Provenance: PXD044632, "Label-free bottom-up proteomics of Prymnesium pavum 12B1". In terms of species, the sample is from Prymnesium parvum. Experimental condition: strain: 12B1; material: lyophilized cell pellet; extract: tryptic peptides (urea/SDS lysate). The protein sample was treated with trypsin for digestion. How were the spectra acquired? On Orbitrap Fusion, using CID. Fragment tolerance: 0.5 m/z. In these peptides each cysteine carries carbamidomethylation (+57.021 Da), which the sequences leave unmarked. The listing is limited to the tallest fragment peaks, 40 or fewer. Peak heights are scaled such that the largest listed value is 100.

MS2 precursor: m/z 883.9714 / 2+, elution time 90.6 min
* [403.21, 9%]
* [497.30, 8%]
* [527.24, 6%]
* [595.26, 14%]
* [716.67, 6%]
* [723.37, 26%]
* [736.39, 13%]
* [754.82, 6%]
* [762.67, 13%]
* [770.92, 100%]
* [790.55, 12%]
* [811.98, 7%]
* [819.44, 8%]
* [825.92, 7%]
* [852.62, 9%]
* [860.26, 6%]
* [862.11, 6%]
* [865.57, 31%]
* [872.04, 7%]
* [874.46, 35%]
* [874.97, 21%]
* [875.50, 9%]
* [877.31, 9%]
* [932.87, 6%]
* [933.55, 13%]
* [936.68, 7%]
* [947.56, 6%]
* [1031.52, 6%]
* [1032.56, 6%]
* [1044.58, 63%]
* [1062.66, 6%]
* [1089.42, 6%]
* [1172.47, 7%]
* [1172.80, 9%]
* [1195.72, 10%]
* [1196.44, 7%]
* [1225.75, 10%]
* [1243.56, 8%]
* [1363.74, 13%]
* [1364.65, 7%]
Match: ILPAEAQPMSLEALQR
Estimated probability: 90%
Lower-ranked matches: none close
Formula: C77H131N21O24S
Calculated mass: 1765.9397 Da
Precursor error: -6.5 ppm
Explained intensity: 48%
Backbone bonds with an ion: 5 of 15
From protein: Transmembrane protein (AB1Y20_000458, A0AB34K867)
Residues: 283-298
Species: Prymnesium parvum
Precursor neutral mass: 1765.928 Da
Explained peaks: y14 2+ = 770.92, y9 = 1044.58, b7 = 723.37, precursor-H2O 2+ = 874.97, b6 = 595.26, b9-H2O = 933.55, y11-H2O = 1225.75, y10 = 1172.80, y11 = 1243.56, y8 = 947.56